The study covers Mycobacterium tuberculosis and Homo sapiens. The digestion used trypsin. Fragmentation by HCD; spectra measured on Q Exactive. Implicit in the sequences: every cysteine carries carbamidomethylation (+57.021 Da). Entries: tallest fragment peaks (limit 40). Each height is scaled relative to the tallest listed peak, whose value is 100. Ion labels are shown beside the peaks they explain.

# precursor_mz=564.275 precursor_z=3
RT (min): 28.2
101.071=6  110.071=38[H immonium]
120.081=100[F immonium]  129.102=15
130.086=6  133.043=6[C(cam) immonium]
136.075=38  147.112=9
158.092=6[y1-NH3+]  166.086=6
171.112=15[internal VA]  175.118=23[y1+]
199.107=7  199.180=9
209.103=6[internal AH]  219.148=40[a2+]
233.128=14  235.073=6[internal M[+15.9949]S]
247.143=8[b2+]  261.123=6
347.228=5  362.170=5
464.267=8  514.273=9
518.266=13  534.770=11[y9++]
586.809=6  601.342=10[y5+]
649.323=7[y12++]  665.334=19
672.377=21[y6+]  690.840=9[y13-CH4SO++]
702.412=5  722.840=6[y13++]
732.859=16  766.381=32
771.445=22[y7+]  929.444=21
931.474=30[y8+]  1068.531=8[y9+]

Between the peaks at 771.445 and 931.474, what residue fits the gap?
A gap of 160.029 fits cysteine (C) with carbamidomethylation, residue mass 160.031.

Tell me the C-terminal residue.
Residue: arginine (R).

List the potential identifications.
1) FVM[+15.9949]SAAHCVANVNVR, secure

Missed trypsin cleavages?
None present.

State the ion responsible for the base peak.
The signal at m/z 120.081 corresponds to F immonium, namely the immonium ion of phenylalanine.

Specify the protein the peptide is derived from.
Neutrophil elastase (ELANE, P08246, Homo sapiens), residues 64 to 78.

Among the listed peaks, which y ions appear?
y1, y5, y6, y7, y8, y9, y12 and y13.